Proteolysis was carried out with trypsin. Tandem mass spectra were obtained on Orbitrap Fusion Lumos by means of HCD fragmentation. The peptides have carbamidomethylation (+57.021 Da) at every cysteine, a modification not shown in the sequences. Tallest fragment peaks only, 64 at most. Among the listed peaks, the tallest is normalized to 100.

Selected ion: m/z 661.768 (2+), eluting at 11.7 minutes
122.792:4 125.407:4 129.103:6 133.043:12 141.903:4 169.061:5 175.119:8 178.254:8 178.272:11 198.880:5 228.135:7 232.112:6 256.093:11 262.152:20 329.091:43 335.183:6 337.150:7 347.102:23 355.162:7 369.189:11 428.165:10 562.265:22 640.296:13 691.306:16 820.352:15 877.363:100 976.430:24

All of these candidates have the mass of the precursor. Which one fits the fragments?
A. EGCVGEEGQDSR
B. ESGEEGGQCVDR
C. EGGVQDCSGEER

Answer: A, EGCVGEEGQDSR. Matches (b and y ions) = 8 for A, 1 for B and 1 for C.

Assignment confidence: firm
Fragment assignments:
133.043,imm. C(cam)
169.061,b(2)-H2O+
175.119,y(1)+
262.152,y(2)+
329.091,b(3)-H2O+
337.150,y(6)-H2O++
347.102,b(3)+
428.165,b(4)-H2O+
562.265,y(5)+
691.306,y(6)+
820.352,y(7)+
877.363,y(8)+
976.430,y(9)+